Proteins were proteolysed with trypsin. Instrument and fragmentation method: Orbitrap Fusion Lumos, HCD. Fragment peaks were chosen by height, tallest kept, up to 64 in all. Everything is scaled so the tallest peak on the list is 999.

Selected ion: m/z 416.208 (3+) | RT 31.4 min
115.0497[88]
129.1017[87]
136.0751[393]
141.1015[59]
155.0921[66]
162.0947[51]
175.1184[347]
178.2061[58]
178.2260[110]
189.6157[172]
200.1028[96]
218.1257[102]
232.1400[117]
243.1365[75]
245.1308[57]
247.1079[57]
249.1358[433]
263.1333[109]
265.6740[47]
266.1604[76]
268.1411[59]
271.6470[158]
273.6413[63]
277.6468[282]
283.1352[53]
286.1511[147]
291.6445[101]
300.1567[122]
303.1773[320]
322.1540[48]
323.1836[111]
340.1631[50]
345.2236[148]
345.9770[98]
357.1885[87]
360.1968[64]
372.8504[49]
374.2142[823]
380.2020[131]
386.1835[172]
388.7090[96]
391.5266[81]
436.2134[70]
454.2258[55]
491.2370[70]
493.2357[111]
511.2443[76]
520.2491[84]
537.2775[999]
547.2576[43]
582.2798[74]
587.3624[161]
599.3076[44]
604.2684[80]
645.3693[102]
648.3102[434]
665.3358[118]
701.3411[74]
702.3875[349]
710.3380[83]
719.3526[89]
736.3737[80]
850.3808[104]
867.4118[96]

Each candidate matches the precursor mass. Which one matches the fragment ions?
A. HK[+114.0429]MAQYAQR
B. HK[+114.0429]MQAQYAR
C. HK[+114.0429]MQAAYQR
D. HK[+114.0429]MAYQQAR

Choice A, HK[+114.0429]MAQYAQR. b and y ions matched to peaks: 12 for A, 7 for B, 8 for C and 9 for D.

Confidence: confident
Annotated peaks:
537.2775  y4
374.2142  y3
648.3102  y5-NH3
136.0751  Y immonium
175.1184  y1
303.1773  y2
286.1511  y2-NH3
380.2020  b2
665.3358  y5
493.2357  b3-H2O
850.3808  y7-NH3
291.6445  b4 2+
867.4118  y7
200.1028  int. AQ
719.3526  y6-NH3
357.1885  y3-NH3
520.2491  y4-NH3
710.3380  b5
736.3737  y6
511.2443  b3
582.2798  b4